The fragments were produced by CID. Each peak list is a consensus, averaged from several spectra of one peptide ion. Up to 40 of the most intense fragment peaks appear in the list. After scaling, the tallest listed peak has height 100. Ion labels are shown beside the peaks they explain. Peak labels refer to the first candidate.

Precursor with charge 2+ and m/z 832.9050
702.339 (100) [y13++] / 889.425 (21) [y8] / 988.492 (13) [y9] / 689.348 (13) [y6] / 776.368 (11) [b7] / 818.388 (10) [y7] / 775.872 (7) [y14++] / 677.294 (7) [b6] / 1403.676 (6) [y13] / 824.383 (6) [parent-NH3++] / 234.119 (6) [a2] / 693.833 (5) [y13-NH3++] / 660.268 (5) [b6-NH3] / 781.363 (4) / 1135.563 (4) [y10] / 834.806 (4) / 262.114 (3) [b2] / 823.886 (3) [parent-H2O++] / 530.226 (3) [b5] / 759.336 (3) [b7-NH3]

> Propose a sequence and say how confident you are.
NFPGNFVAEGLDQTR
Probability correct: 99%

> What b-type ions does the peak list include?
b2, b5, b6 and b7.

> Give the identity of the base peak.
Ion: y13++. m/z: 702.339. Corresponds to the last 13 residues (PGNFVAEGLDQTR), charge 2+.